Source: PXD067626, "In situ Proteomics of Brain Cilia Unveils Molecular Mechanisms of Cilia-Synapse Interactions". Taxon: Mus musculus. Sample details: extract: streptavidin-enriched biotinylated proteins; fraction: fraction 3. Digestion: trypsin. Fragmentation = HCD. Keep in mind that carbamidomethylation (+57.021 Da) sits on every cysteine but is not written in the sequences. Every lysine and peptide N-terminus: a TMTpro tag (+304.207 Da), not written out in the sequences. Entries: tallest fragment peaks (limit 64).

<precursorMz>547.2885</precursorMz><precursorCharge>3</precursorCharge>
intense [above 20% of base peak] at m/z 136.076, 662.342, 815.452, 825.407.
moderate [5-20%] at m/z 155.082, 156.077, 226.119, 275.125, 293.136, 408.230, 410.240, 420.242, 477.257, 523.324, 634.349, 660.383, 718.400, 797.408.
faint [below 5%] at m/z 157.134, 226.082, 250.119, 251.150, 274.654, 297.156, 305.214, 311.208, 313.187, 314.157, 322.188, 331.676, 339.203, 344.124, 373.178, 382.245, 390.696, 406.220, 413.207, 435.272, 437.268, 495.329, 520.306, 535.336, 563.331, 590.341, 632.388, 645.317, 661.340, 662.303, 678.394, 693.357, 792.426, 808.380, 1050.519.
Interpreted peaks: 156.077 (y1 +H), 293.136 (y2 +H), 406.220 (y3 +I), 477.257 (y4 +A), 590.341 (y5 +I), 718.400 (y7 +GA), 815.452 (y8 +P), 408.230 (y8 2+), 420.242 (b1 +D), 662.342 (b3 +QN), 825.407 (b4 +Y), 1050.519 (b7 +PGA), 275.125 (y2-H2O), 645.317 (b3-NH3), 808.380 (b4-NH3), 520.306 (a2), 634.349 (a3), 797.408 (a4), 155.082 (int(PG)), 226.119 (int(PGA)), 251.150 (int(IH)), 313.187 (int(GAIA)), 322.188 (int(AIH)), 339.203 (int(PGAI)), 410.240 (int(PGAIA)), 435.272 (int(IAIH)), 523.324 (int(PGAIAI)), 136.076 (imm Y), 305.214 (tag ion)
Assignment: DQNYPGAIAIHH - 0.99
Mods: only the fixed ones
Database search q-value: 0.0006
Source protein: Protease 1 (P15636)
Protein positions: 343-354
Organism: Achromobacter lyticus
Measured neutral mass: 1638.844 Da
Residues whose order the peaks leave open: Q2-N3, G6-A7